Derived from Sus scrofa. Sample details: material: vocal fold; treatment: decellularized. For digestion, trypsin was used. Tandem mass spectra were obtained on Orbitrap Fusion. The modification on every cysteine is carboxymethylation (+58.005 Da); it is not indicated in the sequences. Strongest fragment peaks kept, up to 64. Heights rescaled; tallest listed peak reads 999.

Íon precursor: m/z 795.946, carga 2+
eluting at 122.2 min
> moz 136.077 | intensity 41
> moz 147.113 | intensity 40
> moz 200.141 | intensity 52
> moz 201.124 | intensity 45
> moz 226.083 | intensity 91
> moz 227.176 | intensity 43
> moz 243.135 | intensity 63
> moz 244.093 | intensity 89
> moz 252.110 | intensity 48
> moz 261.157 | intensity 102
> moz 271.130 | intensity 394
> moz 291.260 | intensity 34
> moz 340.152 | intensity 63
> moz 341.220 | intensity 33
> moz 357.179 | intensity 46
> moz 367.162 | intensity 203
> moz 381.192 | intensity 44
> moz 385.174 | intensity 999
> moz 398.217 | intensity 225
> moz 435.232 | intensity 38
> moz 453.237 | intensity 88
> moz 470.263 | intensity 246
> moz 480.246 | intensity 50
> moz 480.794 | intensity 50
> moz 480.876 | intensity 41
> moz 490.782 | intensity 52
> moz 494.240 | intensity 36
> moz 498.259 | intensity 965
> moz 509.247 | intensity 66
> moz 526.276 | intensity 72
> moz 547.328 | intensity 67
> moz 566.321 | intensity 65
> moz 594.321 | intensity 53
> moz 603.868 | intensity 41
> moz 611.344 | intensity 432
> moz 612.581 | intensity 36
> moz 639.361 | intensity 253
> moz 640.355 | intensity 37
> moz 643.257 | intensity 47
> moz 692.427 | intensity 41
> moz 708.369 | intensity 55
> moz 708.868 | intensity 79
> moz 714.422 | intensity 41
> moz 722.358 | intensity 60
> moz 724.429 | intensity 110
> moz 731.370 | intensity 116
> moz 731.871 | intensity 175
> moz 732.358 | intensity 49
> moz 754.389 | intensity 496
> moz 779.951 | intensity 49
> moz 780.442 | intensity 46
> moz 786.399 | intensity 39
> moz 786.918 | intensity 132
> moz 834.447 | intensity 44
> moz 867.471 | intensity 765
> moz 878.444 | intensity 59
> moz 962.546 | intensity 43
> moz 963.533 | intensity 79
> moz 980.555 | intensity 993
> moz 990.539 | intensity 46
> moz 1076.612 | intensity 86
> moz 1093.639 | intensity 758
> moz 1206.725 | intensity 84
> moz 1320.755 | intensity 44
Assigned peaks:
| m/z | ion |
|---|---|
| 147.113 | y(1) |
| 226.083 | internal EN-H2O |
| 227.176 | internal LL |
| 243.135 | a(2) |
| 244.093 | internal EN |
| 252.110 | internal HN |
| 261.157 | y(2) |
| 271.130 | b(2) |
| 341.220 | internal NLL |
| 357.179 | a(3) |
| 367.162 | b(3)-H2O |
| 381.192 | y(3)-NH3 |
| 385.174 | b(3) |
| 398.217 | y(3) |
| 470.263 | a(4) |
| 480.246 | b(4)-H2O |
| 490.782 | y(8)++ |
| 494.240 | internal DLQH |
| 498.259 | b(4) |
| 509.247 | y(4)-NH3 |
| 526.276 | y(4) |
| 547.328 | y(9)++ |
| 594.321 | b(5)-NH3 |
| 603.868 | y(10)++ |
| 611.344 | b(5) |
| 639.361 | y(5) |
| 724.429 | b(6) |
| 754.389 | y(6) |
| 867.471 | y(7) |
| 962.546 | y(8)-H2O |
| 963.533 | y(8)-NH3 |
| 980.555 | y(8) |
| 1076.612 | y(9)-NH3 |
| 1093.639 | y(9) |
| 1206.725 | y(10) |
Proposed peptide: (fo)-LENLLLLDLQHNK
Chance of being right: 0.90
Share of listed intensity explained: 83% | Measured neutral mass: 1589.877 Da | Order not shown by the fragments: L1-E2